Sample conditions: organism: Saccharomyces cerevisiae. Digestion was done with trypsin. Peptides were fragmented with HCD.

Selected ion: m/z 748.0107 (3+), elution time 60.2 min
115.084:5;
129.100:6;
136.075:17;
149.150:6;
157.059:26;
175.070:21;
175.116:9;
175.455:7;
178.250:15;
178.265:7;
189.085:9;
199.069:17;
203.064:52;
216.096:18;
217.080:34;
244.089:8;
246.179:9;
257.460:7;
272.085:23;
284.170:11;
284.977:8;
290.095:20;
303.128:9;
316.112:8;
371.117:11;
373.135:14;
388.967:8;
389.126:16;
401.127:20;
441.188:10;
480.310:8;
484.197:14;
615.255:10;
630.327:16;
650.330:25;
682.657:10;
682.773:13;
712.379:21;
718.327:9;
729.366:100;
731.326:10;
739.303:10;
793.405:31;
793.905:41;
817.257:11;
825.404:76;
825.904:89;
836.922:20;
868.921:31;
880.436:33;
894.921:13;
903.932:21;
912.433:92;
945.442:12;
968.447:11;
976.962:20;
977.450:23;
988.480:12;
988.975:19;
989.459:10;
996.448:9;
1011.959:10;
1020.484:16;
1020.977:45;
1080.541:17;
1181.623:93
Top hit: SDSESSPM[Oxidation]SHPNLNLQQQAR, 0.90
Mods: oxidation on M8; Chemical formula: C89H144N30O36S; Share of listed intensity explained: 54%; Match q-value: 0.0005; Order taken from the database: S1-D2, P7-H10, P11-L15, Q16-A19
What each peak is:
175.12: y1
630.33: y5
1181.62: y10
825.40: y14(2+)
868.92: y15(2+)
912.43: y16(2+)
976.96: y17(2+)
1020.48: y18(2+)
203.06: b2
290.10: b3
793.41: y14-CH4SO(2+)
836.92: y15-CH4SO(2+)
880.44: y16-CH4SO(2+)
903.93: y16-NH3(2+)
968.45: y17-NH3(2+)
988.48: y18-CH4SO(2+)
1011.96: y18-NH3(2+)
272.09: b3-H2O
401.13: b4-H2O
175.07: a2
793.91: y14-CH4SO(2+) M+1
825.90: y14(2+) M+1
988.98: y18-CH4SO(2+) M+1